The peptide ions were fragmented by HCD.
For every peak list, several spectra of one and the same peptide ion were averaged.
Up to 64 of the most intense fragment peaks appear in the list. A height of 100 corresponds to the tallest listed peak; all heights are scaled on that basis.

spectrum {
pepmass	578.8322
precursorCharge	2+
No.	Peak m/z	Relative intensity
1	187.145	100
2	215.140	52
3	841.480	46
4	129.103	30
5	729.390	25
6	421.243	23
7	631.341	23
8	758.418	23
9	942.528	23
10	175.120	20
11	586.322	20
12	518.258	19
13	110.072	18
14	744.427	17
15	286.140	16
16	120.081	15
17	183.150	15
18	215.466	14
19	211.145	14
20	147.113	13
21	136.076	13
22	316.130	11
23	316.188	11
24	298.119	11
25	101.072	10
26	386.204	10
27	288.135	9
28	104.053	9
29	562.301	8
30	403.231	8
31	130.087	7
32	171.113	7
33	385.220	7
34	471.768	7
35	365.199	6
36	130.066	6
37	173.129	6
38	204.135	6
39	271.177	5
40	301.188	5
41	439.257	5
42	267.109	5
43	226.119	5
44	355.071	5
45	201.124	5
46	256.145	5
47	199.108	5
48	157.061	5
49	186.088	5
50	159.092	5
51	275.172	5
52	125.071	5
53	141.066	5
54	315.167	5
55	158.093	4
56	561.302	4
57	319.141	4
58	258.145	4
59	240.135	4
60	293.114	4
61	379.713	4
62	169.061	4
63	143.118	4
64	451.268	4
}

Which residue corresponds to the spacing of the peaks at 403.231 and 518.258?
The separation is 115.027, consistent with aspartate (D) at residue mass 115.027.

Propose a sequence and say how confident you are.
#1 TITPLIDQQK (99%)

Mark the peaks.
101.072 Q immonium, 129.103 y1-H2O, 130.087 y1-NH3, 147.113 y1, 171.113 TP-CO internal, 183.150 PL-CO internal, 187.145 a2, 199.108 TP internal, 211.145 PL internal, 215.140 b2, 258.145 y2-NH3, 275.172 y2, 316.188 b3, 385.220 y3-H2O, 386.204 y3-NH3, 403.231 y3, 421.243 y7^2, 439.257 PLID internal, 471.768 y8^2, 518.258 y4, 631.341 y5, 744.427 y6, 841.480 y7, 942.528 y8

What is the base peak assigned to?
Peak m/z 187.145 -> a2: the first 2 residues (TI), charge 1+, minus CO.

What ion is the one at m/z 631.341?
The annotation at m/z 631.341 is y5, which stands for the last 5 residues (IDQQK), charge 1+.